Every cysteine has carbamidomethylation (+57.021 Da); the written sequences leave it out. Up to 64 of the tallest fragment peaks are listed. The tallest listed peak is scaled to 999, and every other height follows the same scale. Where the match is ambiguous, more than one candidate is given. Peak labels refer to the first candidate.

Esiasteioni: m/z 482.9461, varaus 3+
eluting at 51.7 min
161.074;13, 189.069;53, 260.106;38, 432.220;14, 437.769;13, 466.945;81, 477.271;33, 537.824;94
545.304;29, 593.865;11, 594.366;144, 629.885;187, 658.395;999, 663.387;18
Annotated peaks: 432.220 (y(3)), 545.304 (y(4)), 537.824 (y(8)++), 594.366 (y(9)++), 629.885 (y(10)++), 189.069 (b(2)), 260.106 (b(3)), 161.074 (a(2)), 477.271 (p-NH3+++)
ID: MGALFRLLLQER
Posterior probability: 99%
PTMs: none
Molecular formula: C65H111N19O16S
Matched intensity: 35%
Neutral mass: 1445.816 Da
Order not shown by the fragments: M1-G2, F5-L8, Q10-R12

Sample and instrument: Sample details: run type: standard. How were the ions fragmented? By HCD. Material: synthetic peptides.